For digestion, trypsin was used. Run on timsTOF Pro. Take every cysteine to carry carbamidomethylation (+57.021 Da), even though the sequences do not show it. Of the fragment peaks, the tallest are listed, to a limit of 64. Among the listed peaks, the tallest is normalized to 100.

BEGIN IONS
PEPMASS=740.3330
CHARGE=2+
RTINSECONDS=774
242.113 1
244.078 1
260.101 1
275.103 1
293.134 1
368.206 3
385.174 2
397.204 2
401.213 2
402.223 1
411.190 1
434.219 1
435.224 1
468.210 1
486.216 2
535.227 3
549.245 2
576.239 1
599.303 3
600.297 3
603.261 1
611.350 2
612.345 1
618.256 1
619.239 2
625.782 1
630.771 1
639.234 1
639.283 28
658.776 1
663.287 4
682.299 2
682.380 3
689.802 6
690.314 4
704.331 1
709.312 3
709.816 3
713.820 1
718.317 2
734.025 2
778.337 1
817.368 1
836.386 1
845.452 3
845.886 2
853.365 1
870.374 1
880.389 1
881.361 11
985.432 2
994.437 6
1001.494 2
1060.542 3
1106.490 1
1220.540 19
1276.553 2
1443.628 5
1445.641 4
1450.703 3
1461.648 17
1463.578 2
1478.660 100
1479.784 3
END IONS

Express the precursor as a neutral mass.
Mass (neutral) 1478.651 Da, computed as (m/z − 1.00728) × 2.

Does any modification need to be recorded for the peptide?
Yes, the following: dioxidation on W7.

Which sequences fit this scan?
1. TTGPEIW[+31.9898]NDTEGK (probable, 90%)

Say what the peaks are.
mz,ion
242.113,b3-H2O+
397.204,internal-GPEI
434.219,y4+
468.210,b5-H2O+
486.216,b5+
549.245,y5+
599.303,b6+
630.771,y11-NH3++
639.283,y11++
663.287,y6+
689.802,y12++
817.368,b7+
881.361,y7+
994.437,y8+
1220.540,y10+
1276.553,b11+

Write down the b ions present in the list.
b5, b6, b7 and b11.

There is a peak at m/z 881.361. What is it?
At m/z 881.361 the ion is y7+, which denotes the last 7 residues (WNDTEGK), charge 1+.

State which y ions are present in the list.
y4, y5, y6, y7, y8, y10, y11 and y12.